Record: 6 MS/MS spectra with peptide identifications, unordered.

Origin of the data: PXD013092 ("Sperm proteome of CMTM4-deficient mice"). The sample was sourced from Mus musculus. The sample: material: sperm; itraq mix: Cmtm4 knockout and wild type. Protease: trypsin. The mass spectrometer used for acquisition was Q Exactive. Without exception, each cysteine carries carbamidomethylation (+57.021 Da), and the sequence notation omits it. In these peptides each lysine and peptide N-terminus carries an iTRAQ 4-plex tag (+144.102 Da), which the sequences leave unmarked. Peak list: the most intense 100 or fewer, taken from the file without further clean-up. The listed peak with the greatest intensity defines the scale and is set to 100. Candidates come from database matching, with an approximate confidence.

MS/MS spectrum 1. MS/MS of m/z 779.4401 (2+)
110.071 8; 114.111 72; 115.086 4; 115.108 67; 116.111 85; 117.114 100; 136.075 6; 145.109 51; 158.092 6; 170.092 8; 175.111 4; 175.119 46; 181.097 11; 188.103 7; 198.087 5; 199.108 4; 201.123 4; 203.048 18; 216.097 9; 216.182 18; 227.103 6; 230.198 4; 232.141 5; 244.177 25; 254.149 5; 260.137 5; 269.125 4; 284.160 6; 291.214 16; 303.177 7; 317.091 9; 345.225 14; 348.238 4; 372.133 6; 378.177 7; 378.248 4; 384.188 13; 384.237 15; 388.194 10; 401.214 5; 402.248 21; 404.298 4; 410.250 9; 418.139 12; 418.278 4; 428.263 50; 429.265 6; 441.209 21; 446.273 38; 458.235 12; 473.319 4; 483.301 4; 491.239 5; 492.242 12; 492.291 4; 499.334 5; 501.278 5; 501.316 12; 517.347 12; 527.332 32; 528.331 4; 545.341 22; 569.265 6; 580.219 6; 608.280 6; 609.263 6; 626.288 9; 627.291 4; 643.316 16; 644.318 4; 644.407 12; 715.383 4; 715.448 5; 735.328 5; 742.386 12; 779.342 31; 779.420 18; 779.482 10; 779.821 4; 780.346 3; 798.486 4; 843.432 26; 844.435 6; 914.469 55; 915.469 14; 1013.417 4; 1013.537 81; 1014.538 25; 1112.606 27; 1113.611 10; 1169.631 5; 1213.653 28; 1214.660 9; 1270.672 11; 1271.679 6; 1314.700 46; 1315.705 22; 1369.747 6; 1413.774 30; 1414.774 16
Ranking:
1. VTTVVATVGQGPER (confidence 0.99)
Assigned peaks: y1+ (175.119) | y3+ (401.214) | y4+ (458.235) | y6+ (643.316) | y7+ (742.386) | y8+ (843.432) | y9+ (914.469) | y10+ (1013.537) | y11+ (1112.606) | y12+ (1213.653) | y13+ (1314.700) | b1+ (244.177) | b2+ (345.225) | b3+ (446.273) | b4+ (545.341) | b5+ (644.407) | b6+ (715.448) | y1-NH3+ (158.092) | y3-NH3+ (384.188) | y4-NH3+ (441.209) | y5-NH3+ (569.265) | y6-NH3+ (626.288) | b3-H2O+ (428.263) | b4-H2O+ (527.332) | b7-H2O+ (798.486) | a1+ (216.182) | a3+ (418.278) | a4+ (517.347) | int(PE-CO) (199.108) | int(TV) (201.123) | int(PE) (227.103) | cleaved tag (145.109) | reporter ion (114.111) | reporter ion (115.108) | reporter ion (116.111) | reporter ion (117.114) | b3-H2O+ 13C (429.265) | b4-H2O+ 13C (528.331) | y6-NH3+ 13C (627.291) | y6+ 13C (644.318) | y8+ 13C (844.435) | y9+ 13C (915.469) | y10+ 13C (1014.538) | y11+ 13C (1113.611) | y12+ 13C (1214.660) | y13+ 13C (1315.705)

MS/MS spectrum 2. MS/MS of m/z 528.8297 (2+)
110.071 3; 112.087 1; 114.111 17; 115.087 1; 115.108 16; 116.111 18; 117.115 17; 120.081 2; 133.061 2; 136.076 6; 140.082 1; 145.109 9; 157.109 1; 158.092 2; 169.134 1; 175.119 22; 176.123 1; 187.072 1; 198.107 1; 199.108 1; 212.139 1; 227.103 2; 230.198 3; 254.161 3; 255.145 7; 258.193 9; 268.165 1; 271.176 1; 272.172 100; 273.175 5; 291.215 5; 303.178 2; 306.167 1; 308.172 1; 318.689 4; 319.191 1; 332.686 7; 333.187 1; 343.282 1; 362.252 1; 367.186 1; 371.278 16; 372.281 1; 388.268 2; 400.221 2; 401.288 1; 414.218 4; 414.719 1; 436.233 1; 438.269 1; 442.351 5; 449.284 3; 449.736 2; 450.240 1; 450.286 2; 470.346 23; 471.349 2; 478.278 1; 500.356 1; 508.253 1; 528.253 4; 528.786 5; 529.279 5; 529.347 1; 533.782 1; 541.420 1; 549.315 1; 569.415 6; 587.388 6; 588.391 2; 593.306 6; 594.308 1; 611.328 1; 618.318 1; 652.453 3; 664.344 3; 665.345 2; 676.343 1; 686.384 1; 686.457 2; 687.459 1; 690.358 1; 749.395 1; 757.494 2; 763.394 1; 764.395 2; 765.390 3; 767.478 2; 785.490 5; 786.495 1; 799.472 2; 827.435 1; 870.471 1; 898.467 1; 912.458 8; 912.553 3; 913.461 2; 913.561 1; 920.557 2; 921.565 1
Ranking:
1. LLVVTDPR (confidence 0.99)
Assigned peaks: y1+ (175.119) | y2+ (272.172) | y6+ (686.384) | y7+ (799.472) | b1+ (258.193) | b2+ (371.278) | b3+ (470.346) | b4+ (569.415) | b6+ (785.490) | y1-H2O+ (157.109) | y1-NH3+ (158.092) | y2-H2O+ (254.161) | y2-NH3+ (255.145) | b5-H2O+ (652.453) | b6-H2O+ (767.478) | a1+ (230.198) | a2+ (343.282) | a3+ (442.351) | a4+ (541.420) | a6+ (757.494) | imm. R-NH3 (112.087) | cleaved tag (145.109) | reporter ion (114.111) | reporter ion (115.108) | reporter ion (116.111) | reporter ion (117.115) | y1+ 13C (176.123) | y2+ 13C (273.175) | b2+ 13C (372.281) | b3+ 13C (471.349) | b6+ 13C (786.495)

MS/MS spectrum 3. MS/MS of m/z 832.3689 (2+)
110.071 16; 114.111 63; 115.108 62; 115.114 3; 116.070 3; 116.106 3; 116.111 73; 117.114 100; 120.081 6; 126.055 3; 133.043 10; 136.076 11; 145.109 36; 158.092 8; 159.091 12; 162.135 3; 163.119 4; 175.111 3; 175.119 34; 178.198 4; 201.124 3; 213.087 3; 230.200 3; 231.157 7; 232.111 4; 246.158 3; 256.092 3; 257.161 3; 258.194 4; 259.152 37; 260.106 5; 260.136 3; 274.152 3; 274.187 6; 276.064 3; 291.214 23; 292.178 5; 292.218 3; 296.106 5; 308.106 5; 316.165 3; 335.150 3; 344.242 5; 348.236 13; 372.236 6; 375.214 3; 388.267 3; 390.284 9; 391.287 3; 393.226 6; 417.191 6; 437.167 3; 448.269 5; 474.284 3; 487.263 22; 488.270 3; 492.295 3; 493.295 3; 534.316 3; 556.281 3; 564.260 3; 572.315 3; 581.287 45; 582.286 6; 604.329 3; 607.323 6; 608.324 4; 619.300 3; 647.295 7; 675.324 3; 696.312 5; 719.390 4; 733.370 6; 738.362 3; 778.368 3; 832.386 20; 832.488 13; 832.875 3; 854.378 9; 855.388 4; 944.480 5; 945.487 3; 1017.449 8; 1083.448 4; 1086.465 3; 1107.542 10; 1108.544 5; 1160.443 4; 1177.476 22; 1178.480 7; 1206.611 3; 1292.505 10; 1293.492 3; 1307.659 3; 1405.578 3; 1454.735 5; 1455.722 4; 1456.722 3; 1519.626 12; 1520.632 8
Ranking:
1. NIDCYGTDFCVR (confidence 0.99)
Assigned peaks: y1+ (175.119) | y2+ (274.187) | y4+ (581.287) | y5+ (696.312) | y7+ (854.378) | y8+ (1017.449) | y9+ (1177.476) | y10+ (1292.505) | y11+ (1405.578) | b1+ (259.152) | b2+ (372.236) | b3+ (487.263) | b4+ (647.295) | b8+ (1083.448) | y1-NH3+ (158.092) | y2-NH3+ (257.161) | y3-NH3+ (417.191) | y4-NH3+ (564.260) | y9-NH3+ (1160.443) | a1+ (231.157) | a2+ (344.242) | a4+ (619.300) | int(CV-CO) (232.111) | int(CV) (260.106) | int(DC) (276.064) | int(FC) (308.106) | int(YGTD) (437.167) | imm. F (120.081) | imm. C(cam) (133.043) | imm. Y (136.076) | cleaved tag (145.109) | reporter ion (114.111) | reporter ion (115.108) | reporter ion (115.114) | reporter ion (116.106) | reporter ion (116.111) | reporter ion (117.114) | b3+ 13C (488.270) | y4+ 13C (582.286) | y7+ 13C (855.388) | y9+ 13C (1178.480)

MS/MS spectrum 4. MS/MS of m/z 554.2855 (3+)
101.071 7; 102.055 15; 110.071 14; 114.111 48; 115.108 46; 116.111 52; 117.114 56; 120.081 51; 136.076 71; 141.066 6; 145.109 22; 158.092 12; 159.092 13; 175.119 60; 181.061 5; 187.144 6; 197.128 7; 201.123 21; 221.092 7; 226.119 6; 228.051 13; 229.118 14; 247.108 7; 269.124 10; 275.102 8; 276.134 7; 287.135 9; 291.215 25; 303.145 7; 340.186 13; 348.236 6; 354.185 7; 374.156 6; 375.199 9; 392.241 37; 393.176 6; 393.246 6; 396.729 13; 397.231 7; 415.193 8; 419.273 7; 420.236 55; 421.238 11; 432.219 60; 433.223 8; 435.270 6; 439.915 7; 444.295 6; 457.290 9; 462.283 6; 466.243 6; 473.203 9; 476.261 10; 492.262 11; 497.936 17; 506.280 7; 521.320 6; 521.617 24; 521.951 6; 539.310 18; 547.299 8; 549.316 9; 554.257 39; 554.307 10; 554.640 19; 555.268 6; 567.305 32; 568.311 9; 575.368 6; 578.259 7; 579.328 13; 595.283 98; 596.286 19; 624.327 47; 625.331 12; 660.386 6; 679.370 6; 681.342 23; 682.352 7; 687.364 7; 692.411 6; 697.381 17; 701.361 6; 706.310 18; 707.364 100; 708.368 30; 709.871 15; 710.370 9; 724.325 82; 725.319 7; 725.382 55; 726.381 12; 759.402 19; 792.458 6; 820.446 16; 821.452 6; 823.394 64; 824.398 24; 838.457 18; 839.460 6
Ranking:
1. AGFFGTIVEYGAER (confidence 0.99)
Assigned peaks: y1+ (175.119) | y3+ (375.199) | y4+ (432.219) | y5+ (595.283) | y6+ (724.325) | y7+ (823.394) | b3+ (420.236) | b4+ (567.305) | b5+ (624.327) | b7+ (838.457) | y1-NH3+ (158.092) | y2-NH3+ (287.135) | y4-NH3+ (415.193) | y5-NH3+ (578.259) | y6-H2O+ (706.310) | b6-H2O+ (707.364) | b7-H2O+ (820.446) | a3+ (392.241) | a4+ (539.310) | int(VE-CO) (201.123) | int(YG) (221.092) | int(VE) (229.118) | imm. E (102.055) | imm. F (120.081) | imm. Y (136.076) | cleaved tag (145.109) | reporter ion (114.111) | reporter ion (115.108) | reporter ion (116.111) | reporter ion (117.114) | a3+ 13C (393.246) | b3+ 13C (421.238) | y4+ 13C (433.223) | b4+ 13C (568.311) | y5+ 13C (596.286) | b5+ 13C (625.331) | b6-H2O+ 13C (708.368) | b7-H2O+ 13C (821.452) | y7+ 13C (824.398) | b7+ 13C (839.460)

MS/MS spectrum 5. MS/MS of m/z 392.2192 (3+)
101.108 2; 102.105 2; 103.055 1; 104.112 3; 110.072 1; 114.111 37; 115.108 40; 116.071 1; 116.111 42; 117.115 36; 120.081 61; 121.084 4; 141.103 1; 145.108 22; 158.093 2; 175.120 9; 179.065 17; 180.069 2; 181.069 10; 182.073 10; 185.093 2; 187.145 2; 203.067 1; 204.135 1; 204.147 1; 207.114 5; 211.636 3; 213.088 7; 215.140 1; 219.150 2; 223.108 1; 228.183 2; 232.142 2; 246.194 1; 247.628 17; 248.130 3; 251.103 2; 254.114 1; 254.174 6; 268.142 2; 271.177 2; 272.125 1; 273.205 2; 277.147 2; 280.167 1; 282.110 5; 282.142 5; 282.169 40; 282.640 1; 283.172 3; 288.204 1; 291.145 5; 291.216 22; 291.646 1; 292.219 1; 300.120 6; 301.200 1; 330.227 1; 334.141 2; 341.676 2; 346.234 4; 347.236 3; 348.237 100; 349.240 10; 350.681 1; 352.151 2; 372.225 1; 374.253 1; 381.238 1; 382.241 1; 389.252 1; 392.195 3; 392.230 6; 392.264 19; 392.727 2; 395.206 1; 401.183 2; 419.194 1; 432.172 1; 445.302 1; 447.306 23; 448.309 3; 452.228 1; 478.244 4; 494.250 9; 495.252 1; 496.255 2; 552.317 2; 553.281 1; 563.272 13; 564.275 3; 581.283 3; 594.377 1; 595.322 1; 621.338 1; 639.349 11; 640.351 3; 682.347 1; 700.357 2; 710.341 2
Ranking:
1. HPDSFVGK (confidence 0.99)
Assigned peaks: y1+ (291.216) | y2+ (348.237) | y3+ (447.306) | y4+ (594.377) | b1+ (282.169) | b3+ (494.250) | b3++ (247.628) | b4+ (581.283) | b4++ (291.145) | y1-H2O+ (273.205) | y2-H2O+ (330.227) | b4-H2O+ (563.272) | b4-H2O++ (282.142) | b5-H2O+ (710.341) | a1+ (254.174) | int(PD-CO) (185.093) | int(DS) (203.067) | int(PD) (213.088) | int(PDS-H2O) (282.110) | int(PDS) (300.120) | imm. H (110.072) | imm. F (120.081) | reporter ion (114.111) | reporter ion (115.108) | reporter ion (116.111) | reporter ion (117.115) | imm. F 13C (121.084) | b3++ 13C (248.130) | b1+ 13C (283.172) | b4++ 13C (291.646) | y1+ 13C (292.219) | y2+ 13C (349.240) | y3+ 13C (448.309) | b3+ 13C (495.252) | b4-H2O+ 13C (564.275)

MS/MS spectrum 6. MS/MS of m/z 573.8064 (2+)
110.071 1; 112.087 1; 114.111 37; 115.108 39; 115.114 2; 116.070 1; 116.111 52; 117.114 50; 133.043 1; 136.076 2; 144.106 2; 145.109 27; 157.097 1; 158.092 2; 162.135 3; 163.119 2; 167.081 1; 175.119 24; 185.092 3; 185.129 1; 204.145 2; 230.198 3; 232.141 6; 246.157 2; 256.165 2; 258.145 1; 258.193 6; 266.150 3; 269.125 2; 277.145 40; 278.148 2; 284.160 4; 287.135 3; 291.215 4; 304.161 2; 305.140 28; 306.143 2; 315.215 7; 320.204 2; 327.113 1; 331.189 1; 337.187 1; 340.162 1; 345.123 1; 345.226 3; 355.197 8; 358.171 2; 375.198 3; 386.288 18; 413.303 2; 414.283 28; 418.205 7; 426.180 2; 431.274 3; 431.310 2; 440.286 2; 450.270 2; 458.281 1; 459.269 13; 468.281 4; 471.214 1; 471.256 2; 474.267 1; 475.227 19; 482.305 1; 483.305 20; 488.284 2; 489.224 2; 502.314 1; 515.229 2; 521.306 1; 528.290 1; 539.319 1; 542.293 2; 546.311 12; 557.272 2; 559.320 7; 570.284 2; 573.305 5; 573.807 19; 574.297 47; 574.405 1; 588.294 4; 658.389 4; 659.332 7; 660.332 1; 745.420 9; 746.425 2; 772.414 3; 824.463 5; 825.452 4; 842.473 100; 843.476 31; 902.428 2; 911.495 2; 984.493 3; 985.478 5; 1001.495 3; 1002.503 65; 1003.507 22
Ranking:
1. CPSVALAER (confidence 0.99)
Assigned peaks: y1+ (175.119) | y2+ (304.161) | y3+ (375.198) | y4+ (488.284) | y5+ (559.320) | y6+ (658.389) | y7+ (745.420) | y8+ (842.473) | b1+ (305.140) | b3+ (489.224) | b4+ (588.294) | b5+ (659.332) | b6+ (772.414) | y1-NH3+ (158.092) | y2-NH3+ (287.135) | y3-NH3+ (358.171) | y4-NH3+ (471.256) | y5-NH3+ (542.293) | y8-H2O+ (824.463) | b3-H2O+ (471.214) | b4-H2O+ (570.284) | a1+ (277.145) | precursor++ (573.807) | int(PS-CO) (157.097) | int(PS-H2O) (167.081) | int(PS) (185.092) | int(AL) (185.129) | int(ALA) (256.165) | int(SVA) (258.145) | int(PSV-H2O) (266.150) | int(PSV) (284.160) | int(PSVA) (355.197) | int(PSVAL) (468.281) | int(PSVALA) (539.319) | imm. R-NH3 (112.087) | imm. C(cam) (133.043) | cleaved tag (145.109) | reporter ion (114.111) | reporter ion (115.108) | reporter ion (115.114) | reporter ion (116.111) | reporter ion (117.114) | a1+ 13C (278.148) | b1+ 13C (306.143) | b5+ 13C (660.332) | y7+ 13C (746.425) | y8+ 13C (843.476)